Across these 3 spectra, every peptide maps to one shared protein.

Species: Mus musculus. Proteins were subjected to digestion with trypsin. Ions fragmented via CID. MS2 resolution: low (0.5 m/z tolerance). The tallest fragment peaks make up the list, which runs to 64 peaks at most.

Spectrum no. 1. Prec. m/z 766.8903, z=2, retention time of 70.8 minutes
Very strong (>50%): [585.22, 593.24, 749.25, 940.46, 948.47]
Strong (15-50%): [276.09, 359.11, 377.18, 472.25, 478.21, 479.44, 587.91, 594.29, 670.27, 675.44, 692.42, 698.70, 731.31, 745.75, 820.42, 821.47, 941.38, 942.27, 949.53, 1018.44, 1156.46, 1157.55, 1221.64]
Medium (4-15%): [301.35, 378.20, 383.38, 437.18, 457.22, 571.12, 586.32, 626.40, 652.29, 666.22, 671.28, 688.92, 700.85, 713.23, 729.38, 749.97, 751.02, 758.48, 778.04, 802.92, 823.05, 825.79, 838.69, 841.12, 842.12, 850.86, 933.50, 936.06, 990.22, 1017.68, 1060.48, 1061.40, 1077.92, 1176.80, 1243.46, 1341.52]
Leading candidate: [+43.0058]-WELLQQVDTTTR
Reliability: 0.90
Alternatives: none close
Ions assigned:
276.09 → y2
377.18 → y3
478.21 → y4
593.24 → y5
692.42 → y6
820.42 → y7
948.47 → y8
587.91 → y10 2+
652.29 → y11 2+
359.11 → b2
472.25 → b3
585.22 → b4
713.23 → b5
940.46 → b7
1156.46 → b9
1341.52 → b11-NH3
378.20 → y3 iso1
586.32 → b4 iso1
594.29 → y5 iso1
821.47 → y7 iso1
941.38 → b7 iso1
949.53 → y8 iso1

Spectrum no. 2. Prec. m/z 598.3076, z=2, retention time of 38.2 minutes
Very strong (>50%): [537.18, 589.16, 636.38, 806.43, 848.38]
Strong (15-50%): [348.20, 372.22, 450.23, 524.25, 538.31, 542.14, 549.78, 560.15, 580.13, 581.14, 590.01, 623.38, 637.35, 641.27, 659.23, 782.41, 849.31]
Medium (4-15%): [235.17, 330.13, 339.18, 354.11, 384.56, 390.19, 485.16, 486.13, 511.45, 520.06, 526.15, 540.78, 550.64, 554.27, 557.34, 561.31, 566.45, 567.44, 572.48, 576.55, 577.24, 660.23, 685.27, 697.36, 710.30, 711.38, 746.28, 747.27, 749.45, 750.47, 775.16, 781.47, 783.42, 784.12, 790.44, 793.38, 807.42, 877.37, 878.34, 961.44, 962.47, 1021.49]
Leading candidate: SSGSAGLVSFQR
Reliability: 0.99
Alternatives: none close
Ions assigned:
450.23 → y3
537.18 → y4
636.38 → y5
749.45 → y6
806.43 → y7
877.37 → y8
511.45 → y10 2+
390.19 → b5
560.15 → b7
659.23 → b8
746.28 → b9
520.06 → y4-NH3
372.22 → b5-H2O
542.14 → b7-H2O
641.27 → b8-H2O
1021.49 → y10 or b11
589.16 → precursor-H2O 2+
538.31 → y4 iso1
561.31 → b7 iso1
637.35 → y5 iso1
660.23 → b8 iso1
807.42 → y7 iso1

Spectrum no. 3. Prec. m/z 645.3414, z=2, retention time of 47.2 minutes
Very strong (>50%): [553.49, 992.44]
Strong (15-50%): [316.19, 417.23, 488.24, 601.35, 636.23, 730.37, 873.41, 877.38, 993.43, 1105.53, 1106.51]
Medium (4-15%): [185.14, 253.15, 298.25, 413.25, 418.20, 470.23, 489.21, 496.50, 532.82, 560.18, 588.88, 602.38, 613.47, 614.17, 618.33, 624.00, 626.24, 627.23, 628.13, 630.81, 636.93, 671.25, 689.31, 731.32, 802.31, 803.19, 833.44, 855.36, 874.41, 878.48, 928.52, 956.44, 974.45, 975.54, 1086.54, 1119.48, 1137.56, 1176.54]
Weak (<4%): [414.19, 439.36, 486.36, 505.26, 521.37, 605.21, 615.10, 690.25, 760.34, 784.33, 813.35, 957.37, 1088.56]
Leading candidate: LALDM[+15.9949]EIATYK[+6.0201]
Reliability: 0.99
Alternatives: none close
Ions assigned:
316.19 → y2
417.23 → y3
488.24 → y4
601.35 → y5
730.37 → y6
877.38 → y7
439.36 → y7 2+
992.44 → y8
1105.53 → y9
553.49 → y9 2+
1176.54 → y10
588.88 → y10 2+
185.14 → b2
298.25 → b3
413.25 → b4
560.18 → b5
689.31 → b6
802.31 → b7
873.41 → b8
1137.56 → b10
470.23 → y4-H2O
1088.56 → y9-NH3
671.25 → b6-H2O
784.33 → b7-H2O
855.36 → b8-H2O
956.44 → b9-H2O
1119.48 → b10-H2O
636.23 → precursor-H2O 2+
414.19 → b4 iso1
418.20 → y3 iso1
489.21 → y4 iso1
602.38 → y5 iso1
690.25 → b6 iso1
731.32 → y6 iso1
803.19 → b7 iso1
874.41 → b8 iso1
878.48 → y7 iso1
957.37 → b9-H2O iso1
993.43 → y8 iso1
1106.51 → y9 iso1

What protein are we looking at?
Keratin, type II cytoskeletal 1 (Krt1, P04104).

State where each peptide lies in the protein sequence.
SSGSAGLVSFQR (21-32), WELLQQVDTTTR (220-231), LALDMEIATYK (481-491).

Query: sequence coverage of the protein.
35 out of 637 residues (5%).